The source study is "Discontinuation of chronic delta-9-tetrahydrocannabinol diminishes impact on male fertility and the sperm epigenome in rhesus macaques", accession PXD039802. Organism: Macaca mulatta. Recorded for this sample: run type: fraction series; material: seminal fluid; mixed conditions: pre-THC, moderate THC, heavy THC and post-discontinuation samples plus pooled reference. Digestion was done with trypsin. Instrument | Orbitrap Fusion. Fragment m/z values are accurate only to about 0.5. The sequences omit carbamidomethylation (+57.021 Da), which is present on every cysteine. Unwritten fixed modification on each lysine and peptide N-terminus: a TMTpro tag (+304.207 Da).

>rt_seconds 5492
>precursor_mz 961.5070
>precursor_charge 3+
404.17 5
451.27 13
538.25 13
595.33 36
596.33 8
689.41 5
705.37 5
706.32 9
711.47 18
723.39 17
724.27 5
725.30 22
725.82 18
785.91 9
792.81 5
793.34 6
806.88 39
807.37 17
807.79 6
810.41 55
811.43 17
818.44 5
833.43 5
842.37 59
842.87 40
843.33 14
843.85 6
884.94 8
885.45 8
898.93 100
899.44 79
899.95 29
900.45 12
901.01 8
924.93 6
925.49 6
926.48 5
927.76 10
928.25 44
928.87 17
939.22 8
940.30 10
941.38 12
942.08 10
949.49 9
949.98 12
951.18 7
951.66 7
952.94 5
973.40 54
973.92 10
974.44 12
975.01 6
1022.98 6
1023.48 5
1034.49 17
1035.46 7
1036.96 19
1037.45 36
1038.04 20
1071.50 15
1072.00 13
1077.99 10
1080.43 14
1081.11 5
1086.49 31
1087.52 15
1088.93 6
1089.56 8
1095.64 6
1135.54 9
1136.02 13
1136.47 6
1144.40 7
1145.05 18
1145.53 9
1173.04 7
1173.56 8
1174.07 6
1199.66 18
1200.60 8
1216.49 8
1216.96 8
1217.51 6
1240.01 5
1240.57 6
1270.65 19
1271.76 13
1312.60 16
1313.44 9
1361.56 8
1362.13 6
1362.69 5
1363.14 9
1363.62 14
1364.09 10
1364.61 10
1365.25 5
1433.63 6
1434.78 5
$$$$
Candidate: VSVVETDYDHYALLYSQGSK
How sure: 99%
Also possible: nothing close
Mods: only the fixed ones
Formula: C118[13C]14H202N26[15N]4O41
Calculated mass: 2881.4995 Da
Precursor mass error: -0.1 ppm
Matched intensity: 52%
Neutral mass: 2881.499 Da
Peptide ends: one end was not made by the enzyme
Order not shown by the fragments: S2-V4, T6-D7, Y8-D9
Fragment annotation: 898.93: b13²⁺; 842.37: b12²⁺; 810.41: y5; 973.40: y6; 806.88: b11²⁺; 1037.45: b15²⁺; 595.33: y3; 1086.49: y7; 725.30: b10²⁺; 1270.65: y9; 1199.66: y8; 1145.05: b17²⁺; 811.43: y5 M+1; 1034.49: b7; 723.39: y4; 1312.60: b9; 1087.52: y7 M+1; 1071.50: b16-H2O²⁺; 1080.43: b16²⁺; 538.25: y2; 1271.76: y9 M+1; 451.27: y1; 1135.54: b17-H2O²⁺; 706.32: y4-NH3; 785.91: y11²⁺; 1313.44: b9 M+1; 596.33: y3 M+1; 1216.49: b19²⁺; 1173.56: b18²⁺; 1200.60: y8 M+1; 1035.46: b7 M+1; 924.93: y13²⁺; 793.34: y5-NH3; 1433.63: y10; 1240.01: y19²⁺; 705.37: y4-H2O; 404.17: b1; 818.44: b5; 1434.78: y10 M+1; 724.27: y4 M+1; 689.41: b4